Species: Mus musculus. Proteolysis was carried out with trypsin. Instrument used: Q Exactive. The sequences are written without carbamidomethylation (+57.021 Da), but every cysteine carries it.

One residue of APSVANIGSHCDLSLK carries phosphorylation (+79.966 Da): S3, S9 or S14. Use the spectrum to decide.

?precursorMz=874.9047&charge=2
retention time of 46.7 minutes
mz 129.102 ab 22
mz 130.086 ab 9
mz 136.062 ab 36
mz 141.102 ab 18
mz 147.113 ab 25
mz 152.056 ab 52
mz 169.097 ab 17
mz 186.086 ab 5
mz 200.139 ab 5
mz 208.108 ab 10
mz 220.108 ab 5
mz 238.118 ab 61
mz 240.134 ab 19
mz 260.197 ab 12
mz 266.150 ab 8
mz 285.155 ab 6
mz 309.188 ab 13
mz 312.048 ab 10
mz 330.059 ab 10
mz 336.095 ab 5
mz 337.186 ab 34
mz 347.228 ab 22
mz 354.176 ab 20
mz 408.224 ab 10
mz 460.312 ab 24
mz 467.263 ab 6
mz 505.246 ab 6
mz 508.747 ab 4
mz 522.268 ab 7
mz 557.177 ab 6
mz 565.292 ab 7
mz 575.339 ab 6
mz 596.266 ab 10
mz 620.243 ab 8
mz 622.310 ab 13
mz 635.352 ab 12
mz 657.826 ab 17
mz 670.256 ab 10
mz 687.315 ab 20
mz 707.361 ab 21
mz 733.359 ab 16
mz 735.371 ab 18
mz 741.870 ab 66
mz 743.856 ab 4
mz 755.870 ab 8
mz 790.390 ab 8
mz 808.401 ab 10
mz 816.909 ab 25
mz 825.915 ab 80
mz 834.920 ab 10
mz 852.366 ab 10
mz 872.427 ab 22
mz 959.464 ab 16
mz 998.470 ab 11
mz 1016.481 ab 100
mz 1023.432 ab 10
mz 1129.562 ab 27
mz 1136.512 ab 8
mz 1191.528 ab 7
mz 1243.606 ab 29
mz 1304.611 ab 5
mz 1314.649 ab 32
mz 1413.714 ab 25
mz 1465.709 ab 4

S3 bears the modification, and the peptide is APS[+79.9663]VANIGSHCDLSLK. What is seen for y_9 at 1016.481, y_11 at 1243.606 and y_12 at 1314.649 fits S3 and does not fit S9. With the modification on S3 there is a fit to y_9 at 1016.481, y_11 at 1243.606 and y_12 at 1314.649; with it on S14 there is not.

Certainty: almost certain
Labelled peaks: 129.102 y_1-H2O | 130.086 y_1-NH3 | 141.102 a_2 | 147.113 y_1 | 169.097 b_2 | 186.086 internal AN | 238.118 b_3-H3PO4 | 260.197 y_2 | 285.155 internal VAN | 336.095 b_3 | 337.186 b_4-H3PO4 | 347.228 y_3 | 408.224 b_5-H3PO4 | 460.312 y_4 | 508.747 y_9^2 | 522.268 b_6-H3PO4 | 565.292 y_10^2 | 575.339 y_5 | 596.266 b_12-H3PO4^2 | 620.243 b_6 | 622.310 y_11^2 | 635.352 b_7-H3PO4 | 657.826 y_12^2 | 707.361 y_13^2 | 735.371 y_6 | 741.870 y_14-H3PO4^2 | 790.390 y_15-H3PO4^2 | 825.915 prec-H3PO4^2 | 872.427 y_7 | 959.464 y_8 | 998.470 y_9-H2O | 1016.481 y_9 | 1129.562 y_10 | 1191.528 b_12-H3PO4 | 1243.606 y_11 | 1304.611 b_13-H3PO4 | 1314.649 y_12 | 1413.714 y_13